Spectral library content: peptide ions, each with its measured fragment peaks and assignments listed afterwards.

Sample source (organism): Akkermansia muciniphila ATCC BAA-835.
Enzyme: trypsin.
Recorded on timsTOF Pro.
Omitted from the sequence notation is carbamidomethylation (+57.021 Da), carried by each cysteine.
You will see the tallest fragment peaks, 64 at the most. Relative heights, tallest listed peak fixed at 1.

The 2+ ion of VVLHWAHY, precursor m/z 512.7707
209.105 <0.04>
234.159 <0.04>
234.166 <0.03>
266.622 <0.04>
275.157 <0.02>
280.165 <0.05>
282.174 <0.04>
296.145 <0.05>
296.154 <0.03>
309.168 <0.03>
319.139 <0.11> y2+
332.684 <0.03>
350.225 <0.03>
351.674 <0.05>
352.705 <0.03>
362.162 <0.03>
367.199 <0.02>
371.695 <0.03>
390.177 <0.09> y3+
395.180 <0.19> internal HWA
402.245 <0.11>
413.716 <0.05>
421.285 <0.03>
421.296 <0.05>
422.236 <0.04> b7++
423.161 <0.04>
432.245 <0.03>
437.234 <0.03>
438.235 <0.04>
449.277 <0.03>
449.289 <0.05> b4+
450.283 <0.03>
463.235 <0.23> y7++
471.267 <0.03>
475.750 <0.03>
490.268 <0.02>
503.276 <0.06>
503.775 <0.08>
508.270 <0.08>
550.234 <0.03>
560.233 <0.04>
576.252 <0.23> y4+
579.336 <0.03>
607.333 <0.03>
614.291 <0.02>
615.281 <0.04>
618.333 <0.04>
631.316 <0.05>
635.363 <0.02> b5+
636.373 <0.04>
645.320 <0.08>
663.335 <0.04>
672.427 <0.03>
695.290 <0.03>
707.406 <0.08>
713.312 <0.44> y5+
736.358 <0.03>
744.396 <0.31>
746.383 <0.04>
826.398 <0.53> y6+
843.462 <0.08> b7+
844.447 <0.03>
925.464 <0.05> y7+
1023.548 <1.00>
Chance of being right: 0.99

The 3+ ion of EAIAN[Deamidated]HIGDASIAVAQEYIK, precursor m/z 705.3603
234.147 <0.04>
331.160 <0.05>
341.183 <0.05>
423.258 <0.13> y3+
428.215 <0.09>
437.211 <0.07> internal IAN[Deamidated]H
461.250 <0.05> y8++
461.755 <0.06> y8++ isotope
492.208 <0.05> internal AQEY
497.735 <0.07>
516.741 <0.05>
518.743 <0.07>
526.753 <0.08>
531.748 <0.04> b11-H2O++
532.246 <0.16> b11-NH3++
552.301 <0.22> y4+
568.292 <0.08>
573.301 <0.05>
574.287 <0.14>
579.781 <0.08>
583.297 <0.10>
588.287 <0.33> b12-H2O++
597.289 <0.13> b12++
622.290 <0.06>
623.809 <0.22> b13-H2O++
624.797 <0.04>
637.284 <0.06> b6+
665.844 <0.04>
680.358 <0.51> y5+
682.343 <0.14> b14++
694.684 <0.05>
707.325 <0.06>
708.854 <0.07> b15-H2O++
717.866 <0.13> b15++
734.366 <0.06> y6-NH3+
749.314 <0.12>
751.394 <1.00> y6+
796.877 <0.05>
821.905 <0.04>
825.938 <0.05>
850.467 <0.64> y7+
857.422 <0.06>
862.405 <0.07>
866.960 <0.06>
880.412 <0.13>
921.504 <0.76> y8+
935.955 <0.05>
1034.587 <0.09> y9+
1044.472 <0.06>
1062.480 <0.27> b11-H2O+
1080.492 <0.43> b11+
1176.575 <0.05>
1193.565 <0.04> b12+
1264.608 <0.54> b13+
1345.670 <0.23> b14-H2O+
1614.829 <0.08> y15+
1626.775 <0.10>
1729.872 <0.14> y16+
1729.888 <0.10>
1800.909 <0.60> y17+
1913.996 <0.30> y18+
2096.066 <0.18>
2114.080 <0.50>
2116.075 <0.12>
Chance of being right: 0.95